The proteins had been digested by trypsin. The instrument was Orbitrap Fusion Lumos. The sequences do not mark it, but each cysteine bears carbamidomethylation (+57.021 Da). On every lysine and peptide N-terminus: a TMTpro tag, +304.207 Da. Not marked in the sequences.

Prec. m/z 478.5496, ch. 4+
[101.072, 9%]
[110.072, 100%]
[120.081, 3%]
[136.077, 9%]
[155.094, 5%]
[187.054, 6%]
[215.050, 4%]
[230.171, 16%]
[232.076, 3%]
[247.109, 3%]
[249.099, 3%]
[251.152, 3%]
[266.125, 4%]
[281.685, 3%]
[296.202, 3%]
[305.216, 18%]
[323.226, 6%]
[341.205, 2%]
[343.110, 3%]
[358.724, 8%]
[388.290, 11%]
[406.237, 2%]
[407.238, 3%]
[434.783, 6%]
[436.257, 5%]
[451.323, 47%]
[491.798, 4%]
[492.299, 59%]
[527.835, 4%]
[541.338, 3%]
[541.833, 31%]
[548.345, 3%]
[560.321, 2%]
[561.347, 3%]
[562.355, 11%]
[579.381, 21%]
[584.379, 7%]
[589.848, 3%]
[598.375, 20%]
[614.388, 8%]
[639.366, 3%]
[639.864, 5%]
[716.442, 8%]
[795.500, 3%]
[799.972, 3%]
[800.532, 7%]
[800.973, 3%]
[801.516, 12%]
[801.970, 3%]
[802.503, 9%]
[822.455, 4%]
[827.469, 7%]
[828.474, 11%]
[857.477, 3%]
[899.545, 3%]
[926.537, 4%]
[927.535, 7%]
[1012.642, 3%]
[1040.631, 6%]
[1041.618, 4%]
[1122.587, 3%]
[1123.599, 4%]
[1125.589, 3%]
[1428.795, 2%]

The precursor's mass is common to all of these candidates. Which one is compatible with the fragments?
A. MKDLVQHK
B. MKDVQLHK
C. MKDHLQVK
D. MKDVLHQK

Answer: D (MKDVLHQK). Counting the matched b and y ions gives 7 for A, 5 for B, 4 for C and 9 for D.

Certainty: 0.99
Labelled peaks: {"Imm-Q": 101.072, "Imm-H": 110.072, "internal-LH": 251.152, "internal-HQ": 266.125, "y2-17^2": 281.685, "tag ion": 305.216, "y3^2": 358.724, "b2^2": 434.783, "b1": 436.257, "y1": 451.323, "b3^2": 492.299, "b4^2": 541.833, "y2-17": 562.355, "y2": 579.381, "b5^2": 598.375, "y3": 716.442}